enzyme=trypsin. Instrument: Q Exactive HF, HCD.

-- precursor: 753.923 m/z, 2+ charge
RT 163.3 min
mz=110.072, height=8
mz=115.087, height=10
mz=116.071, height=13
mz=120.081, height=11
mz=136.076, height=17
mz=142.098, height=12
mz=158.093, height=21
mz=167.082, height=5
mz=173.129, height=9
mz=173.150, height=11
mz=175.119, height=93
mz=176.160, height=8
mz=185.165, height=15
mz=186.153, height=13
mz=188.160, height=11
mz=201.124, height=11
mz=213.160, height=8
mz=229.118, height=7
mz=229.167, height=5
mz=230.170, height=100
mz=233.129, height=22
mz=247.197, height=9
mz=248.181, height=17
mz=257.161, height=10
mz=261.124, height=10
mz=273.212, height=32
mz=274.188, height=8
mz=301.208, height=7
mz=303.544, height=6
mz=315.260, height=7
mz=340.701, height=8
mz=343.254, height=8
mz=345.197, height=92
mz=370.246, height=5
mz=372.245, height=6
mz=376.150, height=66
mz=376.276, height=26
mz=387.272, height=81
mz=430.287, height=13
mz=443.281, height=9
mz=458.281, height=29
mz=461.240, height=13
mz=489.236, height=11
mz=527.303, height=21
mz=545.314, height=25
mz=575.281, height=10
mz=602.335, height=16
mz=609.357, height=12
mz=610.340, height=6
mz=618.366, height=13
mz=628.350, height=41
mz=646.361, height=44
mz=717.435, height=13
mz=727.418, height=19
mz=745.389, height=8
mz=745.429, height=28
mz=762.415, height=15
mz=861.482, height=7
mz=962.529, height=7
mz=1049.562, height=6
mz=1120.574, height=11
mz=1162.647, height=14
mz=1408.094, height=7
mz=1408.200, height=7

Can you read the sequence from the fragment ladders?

The precursor sits at m/z 753.923 with charge 2+, so the neutral mass is 1505.831 Da.

Start at 19.018 (water plus a proton) and follow the y series from the C-terminus:
y1 175.119: +156.101 = R
y2 274.188: +99.069 = V
y3 387.272: +113.084 = L/I
y(n) 762.415: +375.143 = unidentified residues
y(n) 861.482: +99.067 = V
y(n) 962.529: +101.047 = T
y(n) 1049.562: +87.033 = S
y(n) 1162.647: +113.085 = L/I
From the final y ion to the full peptide (MH+): 344.19 = D with the terminal +229.16

Stepping through the b ions from the N-terminus, beginning from a proton (1.007):
b1 345.197: +344.190 = D with the terminal +229.16
b2 458.281: +113.084 = L/I
b3 545.314: +87.033 = S
b4 646.361: +101.047 = T
b5 745.429: +99.068 = V
b(n) 1120.574: +375.145 = unidentified residues
Last b -> MH+ - H2O (whole peptide): 368.25 = unidentified residues

Reading, N- to C-terminus: [TMT6plex]-DLSTV<gap 375.145>LVR (unresolved stretches are given as masses). Read L as L or I.

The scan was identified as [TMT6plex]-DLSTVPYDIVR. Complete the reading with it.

- PYD: calculated 375.143, observed 375.145
Whole peptide: calculated 1505.829 Da, measured 1505.831.

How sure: almost certain, 99%
Matched peaks: 175.12: y1, 274.19: y2, 387.27: y3, 762.42: y6, 861.48: y7, 962.53: y8, 1049.56: y9, 1162.65: y10, 345.20: b1, 458.28: b2, 545.31: b3, 646.36: b4, 745.43: b5, 1120.57: b8, 158.09: y1-17, 257.16: y2-17, 370.25: y3-17, 745.39: y6-17, 527.30: b3-18, 628.35: b4-18, 727.42: b5-18, 430.29: a2, 618.37: a4, 717.44: a5, 173.13: int LS-28, 185.17: int IV-28, 201.12: int LS, 213.16: int IV, 229.12: int DI, 233.13: int PY-28, 261.12: int PY, 376.15: int PYD, 461.24: int TVPY, 489.24: int PYDI, 136.08: Imm-Y, 230.17: tag ion